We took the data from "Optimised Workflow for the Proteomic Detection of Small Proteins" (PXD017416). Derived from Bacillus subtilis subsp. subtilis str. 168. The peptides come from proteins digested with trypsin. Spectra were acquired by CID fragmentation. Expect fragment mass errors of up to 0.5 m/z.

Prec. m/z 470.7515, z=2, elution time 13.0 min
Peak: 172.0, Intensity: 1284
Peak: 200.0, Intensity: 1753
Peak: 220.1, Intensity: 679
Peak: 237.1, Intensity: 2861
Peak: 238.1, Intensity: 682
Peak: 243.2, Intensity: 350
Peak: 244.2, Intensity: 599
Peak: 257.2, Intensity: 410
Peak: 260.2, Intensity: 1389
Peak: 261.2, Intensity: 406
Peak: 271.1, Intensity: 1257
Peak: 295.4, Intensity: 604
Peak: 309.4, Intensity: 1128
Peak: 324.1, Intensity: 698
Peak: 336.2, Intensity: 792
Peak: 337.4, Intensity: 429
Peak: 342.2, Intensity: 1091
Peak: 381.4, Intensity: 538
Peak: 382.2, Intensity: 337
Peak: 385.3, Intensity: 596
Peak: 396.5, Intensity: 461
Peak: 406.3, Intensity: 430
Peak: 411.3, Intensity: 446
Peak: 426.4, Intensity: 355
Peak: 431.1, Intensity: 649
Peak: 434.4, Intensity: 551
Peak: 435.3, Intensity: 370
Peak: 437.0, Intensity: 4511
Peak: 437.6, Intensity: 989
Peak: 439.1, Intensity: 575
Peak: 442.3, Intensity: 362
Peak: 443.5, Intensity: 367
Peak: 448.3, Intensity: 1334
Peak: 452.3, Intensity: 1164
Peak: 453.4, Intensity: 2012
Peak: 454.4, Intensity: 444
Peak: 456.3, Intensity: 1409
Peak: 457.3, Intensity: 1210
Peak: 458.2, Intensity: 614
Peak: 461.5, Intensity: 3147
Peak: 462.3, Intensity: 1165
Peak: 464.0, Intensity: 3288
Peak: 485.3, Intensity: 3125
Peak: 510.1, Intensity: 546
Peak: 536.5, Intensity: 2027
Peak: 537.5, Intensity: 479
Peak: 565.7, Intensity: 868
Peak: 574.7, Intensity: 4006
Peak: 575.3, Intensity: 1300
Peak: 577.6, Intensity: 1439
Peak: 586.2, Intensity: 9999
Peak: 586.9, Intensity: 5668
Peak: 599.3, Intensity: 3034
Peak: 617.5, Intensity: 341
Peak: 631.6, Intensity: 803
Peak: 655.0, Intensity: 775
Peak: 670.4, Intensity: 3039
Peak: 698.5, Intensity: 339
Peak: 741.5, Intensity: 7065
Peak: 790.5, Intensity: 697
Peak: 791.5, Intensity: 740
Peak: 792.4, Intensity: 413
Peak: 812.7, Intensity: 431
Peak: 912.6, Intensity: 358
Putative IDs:
* [Carbamidomethyl]-AAAANPNVR: likely, 70%
* none of these: unlikely, 30%
Fragment matches: y4 at 485.3; y5 at 599.3; y6 at 670.4; y7 at 741.5; b2 at 200.0; b3 at 271.1; b4 at 342.2; b5 at 456.3; y2-NH3 at 257.2; b4-H2O at 324.1; a2 at 172.0; prec-H2O++ at 461.5